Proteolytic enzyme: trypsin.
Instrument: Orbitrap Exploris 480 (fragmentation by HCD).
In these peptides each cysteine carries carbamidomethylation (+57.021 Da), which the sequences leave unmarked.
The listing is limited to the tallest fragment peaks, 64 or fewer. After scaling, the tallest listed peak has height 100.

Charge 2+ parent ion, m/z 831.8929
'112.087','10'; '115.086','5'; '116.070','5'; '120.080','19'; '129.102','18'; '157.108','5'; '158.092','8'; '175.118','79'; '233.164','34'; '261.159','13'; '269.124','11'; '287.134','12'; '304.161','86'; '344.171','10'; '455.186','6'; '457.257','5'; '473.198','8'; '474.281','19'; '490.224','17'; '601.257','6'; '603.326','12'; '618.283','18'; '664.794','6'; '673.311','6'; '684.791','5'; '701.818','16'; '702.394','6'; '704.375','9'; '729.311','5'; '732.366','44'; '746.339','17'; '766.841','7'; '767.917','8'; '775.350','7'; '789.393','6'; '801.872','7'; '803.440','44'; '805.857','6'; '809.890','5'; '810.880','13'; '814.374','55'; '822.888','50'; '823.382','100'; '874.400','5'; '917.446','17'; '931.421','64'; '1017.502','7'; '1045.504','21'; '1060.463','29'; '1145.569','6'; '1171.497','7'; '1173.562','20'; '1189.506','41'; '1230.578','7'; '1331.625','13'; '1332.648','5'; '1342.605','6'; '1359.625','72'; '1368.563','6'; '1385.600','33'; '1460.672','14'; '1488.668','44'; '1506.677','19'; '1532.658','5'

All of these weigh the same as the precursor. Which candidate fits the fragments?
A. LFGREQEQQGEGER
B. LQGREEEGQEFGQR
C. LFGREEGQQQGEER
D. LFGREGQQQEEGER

C fits best.

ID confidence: 99%
Ions assigned:
823.382,parent-17^2+
304.161,y2
175.118,y1
1359.625,b12
931.421,y8
822.888,parent-18^2+
732.366,b6
1488.668,b13
1189.506,y10
233.164,a2
1385.600,y12-17
1060.463,y9
1045.504,b9
1173.562,b10
474.281,b4
120.080,immonium F
618.283,y5
490.224,y4
746.339,y6
917.446,b8
701.818,y12^2+
1460.672,a13
1331.625,a12
261.159,b2
287.134,y2-17
603.326,b5
112.087,immonium R-17
704.375,a6
158.092,y1-17
473.198,y4-17
766.841,y13-17^2+
775.350,y13^2+
1230.578,b11
1171.497,y10-18
1017.502,a9
601.257,y5-17
1342.605,b12-17
664.794,y11-17^2+
1145.569,a10
673.311,y11^2+
789.393,b7
874.400,y7
729.311,y6-17
1532.658,y13-17
457.257,b4-17
157.108,y1-18